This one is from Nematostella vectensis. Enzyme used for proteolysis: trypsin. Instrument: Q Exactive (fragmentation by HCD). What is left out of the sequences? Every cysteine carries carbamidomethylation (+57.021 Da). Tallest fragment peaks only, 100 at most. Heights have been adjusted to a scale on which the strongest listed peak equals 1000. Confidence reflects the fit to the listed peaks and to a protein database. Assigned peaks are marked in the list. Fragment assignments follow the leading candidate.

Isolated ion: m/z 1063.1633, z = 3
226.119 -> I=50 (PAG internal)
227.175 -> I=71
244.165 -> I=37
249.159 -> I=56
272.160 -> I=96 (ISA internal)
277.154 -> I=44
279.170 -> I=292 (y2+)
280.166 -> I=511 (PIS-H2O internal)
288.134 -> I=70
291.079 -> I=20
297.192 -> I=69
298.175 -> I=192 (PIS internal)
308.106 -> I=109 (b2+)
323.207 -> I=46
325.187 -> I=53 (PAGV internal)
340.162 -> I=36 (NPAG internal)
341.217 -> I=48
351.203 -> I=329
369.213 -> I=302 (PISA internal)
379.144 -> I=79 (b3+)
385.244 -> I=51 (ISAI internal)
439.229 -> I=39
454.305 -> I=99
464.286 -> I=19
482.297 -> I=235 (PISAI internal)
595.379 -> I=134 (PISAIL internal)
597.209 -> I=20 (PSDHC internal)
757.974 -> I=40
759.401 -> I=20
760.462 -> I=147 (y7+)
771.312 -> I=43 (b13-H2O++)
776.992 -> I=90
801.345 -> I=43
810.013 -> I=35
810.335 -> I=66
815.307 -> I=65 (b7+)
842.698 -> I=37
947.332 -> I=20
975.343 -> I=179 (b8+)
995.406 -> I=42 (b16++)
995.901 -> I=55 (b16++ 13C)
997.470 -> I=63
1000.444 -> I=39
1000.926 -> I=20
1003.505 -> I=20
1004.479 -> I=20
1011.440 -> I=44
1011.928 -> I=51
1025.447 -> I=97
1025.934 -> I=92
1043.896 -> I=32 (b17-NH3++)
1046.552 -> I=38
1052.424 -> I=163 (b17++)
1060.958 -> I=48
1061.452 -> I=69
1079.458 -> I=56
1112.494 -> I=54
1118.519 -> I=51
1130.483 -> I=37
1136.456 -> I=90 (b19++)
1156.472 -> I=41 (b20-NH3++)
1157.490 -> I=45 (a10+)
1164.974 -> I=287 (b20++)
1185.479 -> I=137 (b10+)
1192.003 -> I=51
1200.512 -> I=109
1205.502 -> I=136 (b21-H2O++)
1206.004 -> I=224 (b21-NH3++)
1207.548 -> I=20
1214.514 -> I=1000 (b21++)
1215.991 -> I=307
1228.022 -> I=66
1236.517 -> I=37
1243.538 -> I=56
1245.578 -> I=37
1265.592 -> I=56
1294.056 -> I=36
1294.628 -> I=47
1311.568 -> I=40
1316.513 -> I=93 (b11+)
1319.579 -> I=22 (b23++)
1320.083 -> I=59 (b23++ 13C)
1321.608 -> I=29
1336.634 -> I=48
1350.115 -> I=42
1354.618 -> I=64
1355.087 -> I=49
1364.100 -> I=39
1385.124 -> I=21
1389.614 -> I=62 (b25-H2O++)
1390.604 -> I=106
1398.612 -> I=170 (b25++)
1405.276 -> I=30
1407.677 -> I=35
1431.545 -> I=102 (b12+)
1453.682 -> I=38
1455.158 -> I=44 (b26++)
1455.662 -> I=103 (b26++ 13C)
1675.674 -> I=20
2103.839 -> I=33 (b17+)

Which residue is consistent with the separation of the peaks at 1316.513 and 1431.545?
For a gap of 115.032, the match is aspartate (D), with residue mass 115.027.

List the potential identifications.
1. FCAPSDHCPIMDKDWENPAGVPISAILF 99%

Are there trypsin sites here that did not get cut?
The enzyme failed to cut after K13, giving a count of 1.